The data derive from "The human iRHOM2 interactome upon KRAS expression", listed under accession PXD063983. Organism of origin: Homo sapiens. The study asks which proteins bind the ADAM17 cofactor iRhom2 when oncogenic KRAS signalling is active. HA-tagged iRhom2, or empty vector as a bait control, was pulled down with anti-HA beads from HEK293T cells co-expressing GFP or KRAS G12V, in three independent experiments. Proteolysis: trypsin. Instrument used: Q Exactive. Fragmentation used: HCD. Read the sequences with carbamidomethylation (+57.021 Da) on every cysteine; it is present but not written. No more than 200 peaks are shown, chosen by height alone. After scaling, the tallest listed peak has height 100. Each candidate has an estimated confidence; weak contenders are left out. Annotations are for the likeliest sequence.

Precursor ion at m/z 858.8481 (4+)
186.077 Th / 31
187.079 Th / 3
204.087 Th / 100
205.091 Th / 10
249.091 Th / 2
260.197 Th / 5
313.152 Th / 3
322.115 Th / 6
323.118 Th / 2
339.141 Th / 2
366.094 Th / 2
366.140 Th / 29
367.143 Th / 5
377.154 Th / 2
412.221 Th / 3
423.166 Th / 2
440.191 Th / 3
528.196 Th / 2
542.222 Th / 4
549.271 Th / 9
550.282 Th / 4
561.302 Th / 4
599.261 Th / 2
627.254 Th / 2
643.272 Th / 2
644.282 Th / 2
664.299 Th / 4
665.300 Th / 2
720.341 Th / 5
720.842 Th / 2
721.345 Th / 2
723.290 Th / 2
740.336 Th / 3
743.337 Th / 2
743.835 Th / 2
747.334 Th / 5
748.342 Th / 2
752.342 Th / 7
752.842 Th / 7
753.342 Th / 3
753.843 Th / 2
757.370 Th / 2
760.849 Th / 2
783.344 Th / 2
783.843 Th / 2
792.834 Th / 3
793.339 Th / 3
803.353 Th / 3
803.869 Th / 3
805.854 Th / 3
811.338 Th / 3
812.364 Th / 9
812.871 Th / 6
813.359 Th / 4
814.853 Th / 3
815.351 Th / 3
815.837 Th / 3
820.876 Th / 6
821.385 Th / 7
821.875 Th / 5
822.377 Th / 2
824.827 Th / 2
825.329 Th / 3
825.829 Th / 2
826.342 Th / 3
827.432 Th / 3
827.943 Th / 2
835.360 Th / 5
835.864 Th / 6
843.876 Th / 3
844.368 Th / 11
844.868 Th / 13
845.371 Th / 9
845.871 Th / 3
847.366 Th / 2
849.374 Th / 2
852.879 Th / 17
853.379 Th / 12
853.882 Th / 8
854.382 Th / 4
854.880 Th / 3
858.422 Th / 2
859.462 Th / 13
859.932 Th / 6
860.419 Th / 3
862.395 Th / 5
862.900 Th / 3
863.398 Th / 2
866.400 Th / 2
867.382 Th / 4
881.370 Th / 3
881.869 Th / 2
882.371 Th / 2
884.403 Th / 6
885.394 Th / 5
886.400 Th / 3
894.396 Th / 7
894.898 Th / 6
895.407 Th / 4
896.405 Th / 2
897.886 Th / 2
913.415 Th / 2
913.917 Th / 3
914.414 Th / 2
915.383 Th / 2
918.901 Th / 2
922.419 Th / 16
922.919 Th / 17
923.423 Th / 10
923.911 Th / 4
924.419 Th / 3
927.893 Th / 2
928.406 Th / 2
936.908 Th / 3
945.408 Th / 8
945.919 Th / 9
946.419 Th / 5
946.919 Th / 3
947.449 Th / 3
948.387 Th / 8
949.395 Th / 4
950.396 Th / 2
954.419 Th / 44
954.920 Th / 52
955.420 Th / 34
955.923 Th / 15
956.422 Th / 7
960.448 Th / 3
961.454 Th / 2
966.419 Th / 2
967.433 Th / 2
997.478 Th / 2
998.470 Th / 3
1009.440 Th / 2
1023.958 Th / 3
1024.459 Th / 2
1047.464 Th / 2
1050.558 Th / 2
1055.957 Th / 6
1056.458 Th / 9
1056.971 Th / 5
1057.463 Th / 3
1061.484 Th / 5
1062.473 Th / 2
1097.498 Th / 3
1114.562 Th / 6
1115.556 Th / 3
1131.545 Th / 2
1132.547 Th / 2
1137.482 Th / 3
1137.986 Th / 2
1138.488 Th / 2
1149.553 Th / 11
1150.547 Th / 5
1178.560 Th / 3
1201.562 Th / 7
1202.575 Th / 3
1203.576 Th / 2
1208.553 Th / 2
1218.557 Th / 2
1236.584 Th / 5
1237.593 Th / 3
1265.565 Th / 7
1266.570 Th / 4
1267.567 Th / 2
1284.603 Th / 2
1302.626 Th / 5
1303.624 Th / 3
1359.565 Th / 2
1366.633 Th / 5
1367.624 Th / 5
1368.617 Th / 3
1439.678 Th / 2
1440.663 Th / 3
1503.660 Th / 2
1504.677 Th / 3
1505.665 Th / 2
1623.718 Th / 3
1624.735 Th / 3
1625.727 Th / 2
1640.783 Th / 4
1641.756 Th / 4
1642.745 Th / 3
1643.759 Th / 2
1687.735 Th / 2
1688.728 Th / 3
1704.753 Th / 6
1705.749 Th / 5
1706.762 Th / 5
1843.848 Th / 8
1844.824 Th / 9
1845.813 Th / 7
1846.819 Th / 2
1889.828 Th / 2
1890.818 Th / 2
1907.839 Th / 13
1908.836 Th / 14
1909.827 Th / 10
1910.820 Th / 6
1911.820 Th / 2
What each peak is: 204.09 HexNAc oxonium, 954.92 Y1 2+ isotope, 954.42 Y1 2+, 955.42 Y1 2+ 2nd isotope, 186.08 HexNAc-H2O oxonium, 366.14 HexHexNAc oxonium, 852.88 Y0 2+, 955.92 Y1 2+ 3rd isotope, 1908.84 Y1 isotope, 1907.84 Y1, 853.38 Y0 2+ isotope, 205.09 HexNAc oxonium isotope, 1909.83 Y1 2nd isotope, 1056.46 Y2 2+ isotope, 549.27 y4, 853.88 Y0 2+ 2nd isotope, 948.39 y7, 1265.57 y10, 752.34 y12 2+, 752.84 y12 2+ isotope, 1201.56 y10-CH4SO, 322.12 b3-NH3, 1704.75 Y0, 1055.96 Y2 2+, 1910.82 Y1 3rd isotope, 1366.63 y11, 747.33 y6-CH4SO, 367.14 HexHexNAc oxonium isotope, 1705.75 Y0 isotope, 260.20 y2, 1706.76 Y0 2nd isotope, 720.34 y12-CH4SO 2+, 1302.63 y11-CH4SO, 1061.48 y8, 1266.57 y10 isotope, 949.40 y7 isotope, 664.30 y5, 854.38 Y0 2+ 3rd isotope, 753.34 y12 2+ 2nd isotope, 811.34 y6, 1202.58 y10-CH4SO isotope, 187.08 HexNAc-H2O oxonium isotope, 1303.62 y11-CH4SO isotope, 740.34 b7-NH3, 440.19 b4, 1503.66 y12, 1267.57 y10 2nd isotope, 423.17 b4-NH3, 997.48 y8-CH4SO, 1203.58 y10-CH4SO 2nd isotope, 644.28 b6, 757.37 b7, 339.14 b3, 743.34 y12-H2O 2+, 528.20 Hex2HexNAc oxonium, 743.84 y12-H2O 2+ isotope, 323.12 b3-NH3 isotope, 721.35 y12-CH4SO 2+ 2nd isotope, 720.84 y12-CH4SO 2+ isotope, 753.84 y12 2+ 3rd isotope, 950.40 y7 2nd isotope, 1439.68 y12-CH4SO, 665.30 y5 isotope, 748.34 y6-CH4SO isotope
Potential peptides:
  SNHTGFLHM(ox)DCEIK, glycosylated (about 1728 Da of glycan, composition uncertain), probability 90%
Precursor neutral mass: 3431.363 Da